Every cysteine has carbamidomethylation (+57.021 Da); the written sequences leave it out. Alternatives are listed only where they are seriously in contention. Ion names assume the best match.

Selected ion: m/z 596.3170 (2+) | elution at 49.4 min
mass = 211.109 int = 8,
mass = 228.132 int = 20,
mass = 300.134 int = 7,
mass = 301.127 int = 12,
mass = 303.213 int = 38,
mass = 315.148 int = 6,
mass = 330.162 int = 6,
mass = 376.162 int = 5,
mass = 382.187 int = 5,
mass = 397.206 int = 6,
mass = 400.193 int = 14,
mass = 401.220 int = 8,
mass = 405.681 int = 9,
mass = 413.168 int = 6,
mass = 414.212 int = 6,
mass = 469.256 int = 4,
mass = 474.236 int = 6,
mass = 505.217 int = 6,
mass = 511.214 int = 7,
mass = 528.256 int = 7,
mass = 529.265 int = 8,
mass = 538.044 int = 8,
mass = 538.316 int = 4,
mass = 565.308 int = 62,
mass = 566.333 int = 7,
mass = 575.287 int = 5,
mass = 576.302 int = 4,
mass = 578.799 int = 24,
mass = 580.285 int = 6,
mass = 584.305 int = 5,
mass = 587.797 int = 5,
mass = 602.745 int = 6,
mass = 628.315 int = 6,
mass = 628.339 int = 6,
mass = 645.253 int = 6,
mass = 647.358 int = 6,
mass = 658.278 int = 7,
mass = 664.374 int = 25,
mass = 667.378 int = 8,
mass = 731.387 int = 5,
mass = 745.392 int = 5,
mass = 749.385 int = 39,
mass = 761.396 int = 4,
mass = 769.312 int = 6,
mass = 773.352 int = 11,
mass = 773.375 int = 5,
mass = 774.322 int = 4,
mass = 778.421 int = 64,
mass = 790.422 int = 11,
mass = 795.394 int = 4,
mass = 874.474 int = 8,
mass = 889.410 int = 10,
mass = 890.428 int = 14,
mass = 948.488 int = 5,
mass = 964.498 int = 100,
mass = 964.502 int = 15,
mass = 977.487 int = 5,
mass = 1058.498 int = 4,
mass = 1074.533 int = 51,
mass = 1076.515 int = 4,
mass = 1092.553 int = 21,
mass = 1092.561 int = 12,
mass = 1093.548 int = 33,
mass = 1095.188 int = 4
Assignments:
y2	303.21
y4	565.31
y5	664.37
y6	778.42
y7	964.50
y8	1092.56
b2	228.13
b3	414.21
b4	528.26
b7	889.41
y3-NH3	401.22
y5-NH3	647.36
y6-NH3	761.40
y7-NH3^2	474.24
y8-H2O	1074.53
b2-NH3	211.11
p-NH3^2	587.80
int. WN	301.13
Rank 1: VQWNVFDKR
Certainty: near certain
PTMs: none
Theoretical neutral mass: 1190.6196 Da
Precursor mass error: -0.2 ppm
Explained intensity: 53%
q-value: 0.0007
Source protein: TonB-dependent Receptor Plug Domain (SAMN05444388_10978, A0A1M5S0F2)
Organism: Flavobacterium johnsoniae
Order not fixed by the main ion series: F6-D7, K8-R9

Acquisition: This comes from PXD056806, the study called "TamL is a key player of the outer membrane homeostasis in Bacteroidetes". The sample material stems from Flavobacterium johnsoniae. Recorded for this sample: medium: CYE medium. The peptides result from digestion with trypsin. The mass spectrometer was timsTOF Pro.